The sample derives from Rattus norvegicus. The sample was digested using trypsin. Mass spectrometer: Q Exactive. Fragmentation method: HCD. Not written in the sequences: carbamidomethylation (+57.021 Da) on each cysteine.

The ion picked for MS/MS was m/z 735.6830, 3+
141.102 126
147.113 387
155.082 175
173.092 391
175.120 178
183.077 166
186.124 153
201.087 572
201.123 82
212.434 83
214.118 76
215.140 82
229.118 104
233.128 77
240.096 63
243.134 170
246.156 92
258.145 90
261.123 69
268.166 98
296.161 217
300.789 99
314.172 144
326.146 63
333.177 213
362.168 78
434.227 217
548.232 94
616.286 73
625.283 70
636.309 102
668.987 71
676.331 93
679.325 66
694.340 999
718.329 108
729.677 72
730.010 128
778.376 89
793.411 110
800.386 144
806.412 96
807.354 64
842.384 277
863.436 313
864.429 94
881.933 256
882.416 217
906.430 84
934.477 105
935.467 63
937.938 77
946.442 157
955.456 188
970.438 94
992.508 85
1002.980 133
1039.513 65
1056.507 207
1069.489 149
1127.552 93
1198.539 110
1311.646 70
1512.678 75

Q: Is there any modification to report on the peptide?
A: No, nothing to report.

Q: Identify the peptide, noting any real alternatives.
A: EALEYKDREDYVPYTGEK, 0.99

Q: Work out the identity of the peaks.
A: [(147.113, "y1"), (333.177, "y3"), (434.227, "y4"), (694.340, "y6"), (793.411, "y7"), (800.386, "y13^2+"), (946.442, "y15^2+"), (1002.980, "y16^2+"), (668.987, "y16^3+"), (201.087, "b2"), (314.172, "b3"), (625.283, "b10^2+"), (258.145, "y2-H2O"), (676.331, "y6-H2O"), (183.077, "b2-H2O"), (296.161, "b3-H2O"), (616.286, "b10-H2O^2+"), (173.092, "a2"), (729.677, "precursor-H2O^3+"), (730.010, "precursor-NH3^3+"), (215.140, "int(LE-CO)"), (233.128, "int(PY-CO)"), (243.134, "int(LE)"), (261.123, "int(PY)"), (362.168, "int(PYT)"), (548.232, "int(PYTGE)")]